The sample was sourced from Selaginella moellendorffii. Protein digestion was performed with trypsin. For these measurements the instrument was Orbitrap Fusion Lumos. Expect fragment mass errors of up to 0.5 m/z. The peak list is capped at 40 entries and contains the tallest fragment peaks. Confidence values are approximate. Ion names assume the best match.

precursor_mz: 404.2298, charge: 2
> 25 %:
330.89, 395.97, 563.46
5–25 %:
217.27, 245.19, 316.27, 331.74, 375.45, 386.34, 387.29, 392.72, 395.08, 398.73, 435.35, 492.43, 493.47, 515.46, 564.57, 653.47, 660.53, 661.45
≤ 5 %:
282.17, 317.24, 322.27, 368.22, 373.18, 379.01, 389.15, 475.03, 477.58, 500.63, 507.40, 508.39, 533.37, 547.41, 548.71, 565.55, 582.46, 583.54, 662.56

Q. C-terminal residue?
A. Arginine [R].

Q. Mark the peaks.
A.
m/z 322.27: y2 +FR
m/z 435.35: y3 +L
m/z 492.43: y4 +G
m/z 563.46: y5 +A
m/z 660.53: y6 +P
m/z 330.89: y6(2+)
m/z 245.19: b2 +FP
m/z 316.27: b3 +A
m/z 217.27: a2
m/z 493.47: y4 iso1
m/z 564.57: y5 iso1
m/z 661.45: y6 iso1

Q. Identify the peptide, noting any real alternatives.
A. FPAGLFR
Reliability: confident
Competing matches: none close